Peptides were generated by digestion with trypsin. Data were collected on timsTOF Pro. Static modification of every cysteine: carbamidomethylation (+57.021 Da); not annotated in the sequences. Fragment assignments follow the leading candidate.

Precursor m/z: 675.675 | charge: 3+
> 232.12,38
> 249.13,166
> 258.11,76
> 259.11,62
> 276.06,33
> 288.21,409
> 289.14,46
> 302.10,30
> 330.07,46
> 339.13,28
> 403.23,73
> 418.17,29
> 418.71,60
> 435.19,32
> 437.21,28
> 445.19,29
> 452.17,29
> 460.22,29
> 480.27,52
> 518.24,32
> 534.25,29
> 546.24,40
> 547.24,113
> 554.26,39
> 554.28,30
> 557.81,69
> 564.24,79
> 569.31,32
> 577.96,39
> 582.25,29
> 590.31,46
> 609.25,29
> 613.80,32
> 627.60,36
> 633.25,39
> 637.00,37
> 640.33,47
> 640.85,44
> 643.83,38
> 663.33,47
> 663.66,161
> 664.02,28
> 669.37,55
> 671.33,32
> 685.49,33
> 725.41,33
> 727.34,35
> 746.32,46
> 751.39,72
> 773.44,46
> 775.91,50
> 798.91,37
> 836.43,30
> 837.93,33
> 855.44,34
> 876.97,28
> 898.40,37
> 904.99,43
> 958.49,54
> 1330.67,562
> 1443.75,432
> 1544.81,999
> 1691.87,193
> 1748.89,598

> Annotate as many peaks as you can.
288.21 (y2) | 403.23 (y3) | 958.49 (y8) | 557.81 (y9^2) | 1330.67 (y11) | 1443.75 (y12) | 1544.81 (y13) | 1691.87 (y14) | 1748.89 (y15) | 582.25 (b5) | 534.25 (b9^2) | 837.93 (y14-NH3^2) | 259.11 (b2-H2O) | 564.24 (b5-H2O) | 249.13 (a2) | 554.26 (a5)

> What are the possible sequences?
* EFGFTITDRPIMVDDIR | 0.99

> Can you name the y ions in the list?
y2, y3, y8, y9, y11, y12, y13, y14 and y15.

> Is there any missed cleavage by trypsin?
Missed cleavages: none.

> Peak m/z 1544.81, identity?
m/z 1544.81 is y13: the last 13 residues (TITDRPIMVDDIR), charge 1+.

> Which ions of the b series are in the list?
b5 and b9.